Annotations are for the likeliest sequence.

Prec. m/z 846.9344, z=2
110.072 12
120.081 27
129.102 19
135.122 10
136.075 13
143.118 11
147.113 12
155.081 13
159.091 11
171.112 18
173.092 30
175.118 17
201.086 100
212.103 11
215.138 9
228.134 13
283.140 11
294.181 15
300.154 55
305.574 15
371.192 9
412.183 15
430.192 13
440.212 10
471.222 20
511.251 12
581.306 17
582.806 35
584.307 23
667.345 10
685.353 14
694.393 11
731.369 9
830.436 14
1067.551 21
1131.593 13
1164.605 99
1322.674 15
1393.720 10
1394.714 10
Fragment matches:
- y1 +K, 147.113
- y2 +F, 294.181
- y4 +TW, 581.306
- y5 +I, 694.393
- y8 +PFE, 1067.551
- y9 +P, 1164.605
- y9(2+), 582.806
- y11 +GT, 1322.674
- y12 +A, 1393.720
- b2 +AE, 201.086
- b3 +V, 300.154
- b4 +A, 371.192
- y1-H2O, 129.102
- b6-H2O, 511.251
- a2, 173.092
- internal VA-CO, 143.118
- internal VA, 171.112
- internal IT, 215.138
- internal VAG, 228.134
- internal PPFE, 471.222
- internal PPFEI, 584.307
- internal PPFEIT, 685.353
- imm. F, 120.081
- imm. W, 159.091
- y12+i, 1394.714
Proposed sequence: AEVAGTPPFEITWFK
Est. probability: 99%
Theoretical neutral mass: 1691.8559 Da; Intensity explained: 77%; Cleavages seen: 9 of 14; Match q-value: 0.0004

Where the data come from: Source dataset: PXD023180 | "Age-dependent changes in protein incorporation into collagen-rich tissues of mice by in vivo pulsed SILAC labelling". Taxon: Mus musculus. Recorded for this sample: treatment: pulsed SILAC heavy lysine diet. Enzymatic digestion was performed using trypsin. Peptide fragmentation: HCD.